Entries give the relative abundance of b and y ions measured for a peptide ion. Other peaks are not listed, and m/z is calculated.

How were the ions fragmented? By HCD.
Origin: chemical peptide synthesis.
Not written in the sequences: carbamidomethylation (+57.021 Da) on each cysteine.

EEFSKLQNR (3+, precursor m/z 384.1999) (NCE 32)
175.119 15 y(1)
259.092 1 b(2)
265.656 1 y(4)^2
289.162 14 y(2)
329.703 25 y(5)^2
373.219 43 y(6)^2
417.220 45 y(3)
446.754 15 y(7)^2
530.305 100 y(4)
658.399 19 y(5)
745.432 17 y(6)

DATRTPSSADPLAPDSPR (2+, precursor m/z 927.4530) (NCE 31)
175.119 3 y(1)
272.172 4 y(2)
359.204 36 y(3)
444.220 5 b(4)
545.268 4 b(5)
571.283 6 y(5)
642.321 2 y(6)
834.421 1 y(16)^2
852.457 100 y(8)
869.940 25 y(17)^2
887.422 10 b(9)
1002.449 80 b(10)
1212.585 2 y(12)
1283.623 4 b(13)
1309.638 5 y(13)
1410.686 1 y(14)
1495.702 9 b(15)

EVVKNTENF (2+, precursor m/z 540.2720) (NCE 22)
166.086 90 y(1)
229.118 45 b(2)
280.129 100 y(2)
328.187 9 b(3)
400.711 2 b(7)^2
409.172 6 y(3)
426.217 13 y(7)^2
456.282 3 b(4)
457.733 21 b(8)^2
475.751 3 y(8)^2
510.219 4 y(4)
570.325 2 b(5)
624.262 7 y(5)
671.372 5 b(6)
752.357 50 y(6)
800.415 61 b(7)
851.426 84 y(7)
914.458 41 b(8)
950.494 1 y(8)

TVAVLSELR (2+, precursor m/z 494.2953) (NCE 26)
175.119 1 y(1)
201.123 35 b(2)
272.160 22 b(3)
288.203 4 y(2)
371.229 7 b(4)
417.246 2 y(3)
504.278 18 y(4)
617.362 37 y(5)
716.430 21 y(6)
787.467 100 y(7)

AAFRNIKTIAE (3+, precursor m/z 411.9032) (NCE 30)
143.081 16 b(2)
148.060 100 y(1)
219.098 20 y(2)
401.240 6 b(7)^2
446.251 6 b(4)
451.764 26 b(8)^2
472.780 10 y(8)^2
508.306 11 b(9)^2
546.314 24 y(9)^2
560.294 21 b(5)
581.833 16 y(10)^2
673.378 27 b(6)
801.473 32 b(7)
902.521 5 b(8)
944.552 4 y(8)

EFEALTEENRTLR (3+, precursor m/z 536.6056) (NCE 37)
175.119 35 y(1)
273.180 2 y(4)^2
277.118 11 b(2)
288.203 5 y(2)
330.201 23 y(5)^2
389.251 7 y(3)
394.722 18 y(6)^2
406.161 2 b(3)
459.244 18 y(7)^2
509.767 94 y(8)^2
566.309 74 y(9)^2
601.828 100 y(10)^2
659.395 1 y(5)
666.349 69 y(11)^2
739.884 8 y(12)^2
1018.528 3 y(8)

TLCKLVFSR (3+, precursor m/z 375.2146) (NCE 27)
175.119 13 y(1)
205.113 4 y(3)^2
215.139 14 b(2)
254.648 1 y(4)^2
262.151 21 y(2)
308.678 1 b(5)^2
375.170 3 b(3)
375.237 16 y(6)^2
409.219 100 y(3)
455.252 90 y(7)^2
503.265 5 b(4)
508.288 70 y(4)
511.794 21 y(8)^2
616.349 13 b(5)
621.372 83 y(5)
715.417 2 b(6)
749.467 19 y(6)
909.497 2 y(7)

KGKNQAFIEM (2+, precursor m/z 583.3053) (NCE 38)
150.058 100 y(1)
186.124 15 b(2)
279.101 17 y(2)
314.182 6 b(6)^2
314.219 19 b(3)
387.716 31 b(7)^2
392.185 4 y(3)
444.259 6 b(8)^2
556.320 19 b(5)
627.357 42 b(6)
774.426 96 b(7)
887.510 44 b(8)
1016.552 12 b(9)

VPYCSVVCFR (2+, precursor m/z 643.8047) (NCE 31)
175.119 5 y(1)
197.128 20 b(2)
322.187 3 y(2)
360.192 5 b(3)
464.212 6 y(7)^2
482.218 13 y(3)
520.222 3 b(4)
545.744 5 y(8)^2
581.286 25 y(4)
594.270 100 y(9)^2
607.254 5 b(5)
680.355 14 y(5)
706.323 3 b(6)
767.387 55 y(6)
927.418 85 y(7)
1090.481 61 y(8)
1187.534 12 y(9)

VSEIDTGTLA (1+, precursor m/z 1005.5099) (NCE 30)
187.108 39 b(2)
203.139 25 y(2)
316.150 100 b(3)
429.234 47 b(4)
544.261 37 b(5)
645.309 31 b(6)
803.378 41 b(8)

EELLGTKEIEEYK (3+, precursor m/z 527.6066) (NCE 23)
259.092 3 b(2)
310.176 4 y(2)
341.176 1 y(5)^2
372.177 1 b(3)
469.745 3 y(7)^2
520.269 6 y(8)^2
548.780 100 y(9)^2
568.261 8 y(4)
605.322 39 y(10)^2
661.864 21 y(11)^2
681.345 4 y(5)
726.385 2 y(12)^2
810.388 3 y(6)

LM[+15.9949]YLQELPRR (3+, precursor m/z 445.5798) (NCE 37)
175.119 87 y(1)
214.640 10 y(3)^2
261.127 12 b(2)
271.182 39 y(4)^2
335.703 8 y(5)^2
399.733 39 y(6)^2
424.190 10 b(3)
428.273 32 y(3)
456.275 75 y(7)^2
537.806 100 y(8)^2
541.357 17 y(4)
611.324 11 y(9)^2
670.399 10 y(5)
798.458 22 y(6)
911.542 13 y(7)